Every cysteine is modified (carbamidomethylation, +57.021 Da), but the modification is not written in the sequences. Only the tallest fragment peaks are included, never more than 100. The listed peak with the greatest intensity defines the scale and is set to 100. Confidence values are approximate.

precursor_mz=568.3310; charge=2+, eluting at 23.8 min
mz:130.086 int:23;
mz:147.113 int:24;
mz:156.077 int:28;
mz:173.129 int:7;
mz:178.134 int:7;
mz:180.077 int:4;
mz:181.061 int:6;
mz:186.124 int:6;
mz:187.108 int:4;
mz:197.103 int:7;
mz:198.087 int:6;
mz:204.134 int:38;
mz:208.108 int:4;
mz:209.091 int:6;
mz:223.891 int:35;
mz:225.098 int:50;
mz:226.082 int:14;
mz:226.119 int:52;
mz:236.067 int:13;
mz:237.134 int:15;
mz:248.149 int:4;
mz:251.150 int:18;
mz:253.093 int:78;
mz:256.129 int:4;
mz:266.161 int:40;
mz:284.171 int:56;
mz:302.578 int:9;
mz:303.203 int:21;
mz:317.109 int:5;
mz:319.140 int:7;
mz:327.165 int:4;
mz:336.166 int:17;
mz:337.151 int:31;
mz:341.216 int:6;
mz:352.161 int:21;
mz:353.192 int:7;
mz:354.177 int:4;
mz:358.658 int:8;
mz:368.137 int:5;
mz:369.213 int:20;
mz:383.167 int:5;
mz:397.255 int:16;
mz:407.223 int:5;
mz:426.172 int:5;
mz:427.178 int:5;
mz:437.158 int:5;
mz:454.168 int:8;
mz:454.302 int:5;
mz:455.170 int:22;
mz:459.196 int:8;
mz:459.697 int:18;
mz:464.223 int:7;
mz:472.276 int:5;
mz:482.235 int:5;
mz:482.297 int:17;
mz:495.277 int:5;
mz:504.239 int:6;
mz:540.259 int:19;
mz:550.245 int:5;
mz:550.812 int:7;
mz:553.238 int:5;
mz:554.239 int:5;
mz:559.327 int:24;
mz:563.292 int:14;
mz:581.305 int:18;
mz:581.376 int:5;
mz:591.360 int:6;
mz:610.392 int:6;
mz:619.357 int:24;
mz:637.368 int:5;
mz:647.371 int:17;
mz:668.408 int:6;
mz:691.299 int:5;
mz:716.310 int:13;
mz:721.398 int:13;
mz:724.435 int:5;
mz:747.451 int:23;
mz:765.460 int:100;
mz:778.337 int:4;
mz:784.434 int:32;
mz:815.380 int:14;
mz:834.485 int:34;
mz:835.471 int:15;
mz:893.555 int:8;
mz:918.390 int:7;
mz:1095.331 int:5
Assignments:
- y1 +K, 147.113
- y2 +H, 284.171
- y3 +L, 397.255
- y5 +AL, 581.376
- y6 +S, 668.408
- y7 +P, 765.460
- y8 +K, 893.555
- b9(2+), 495.277
- y1-NH3, 130.086
- y2-H2O, 266.161
- y7-H2O, 747.451
- b2-H2O, 225.098
- b2-NH3, 226.082
- b3-H2O, 353.192
- b3-NH3, 354.177
- b7-H2O, 721.398
- b8-H2O, 834.485
- b8-NH3, 835.471
- prec-H2O(2+), 559.327
- internal PSA, 256.129
- internal PSAL, 369.213
- internal PSALL, 482.297
- internal PSALLH, 619.357
Candidate peptides:
1) QNKPSALLHK | 99%
Modifications: none; Elemental formula: C50H86N16O14; Monoisotopic mass: 1134.6509 Da; Precursor error: -3.1 ppm; Share of listed intensity explained: 41%; Bonds covered: 7 of 9; Measured neutral mass: 1134.647 Da; Order not fixed by the main ion series: Q1-N2, A6-L7

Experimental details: Organism of origin: Cajanus cajan. Conditions of this sample: material: leaf. Digestion: trypsin. MS used: Q Exactive HF.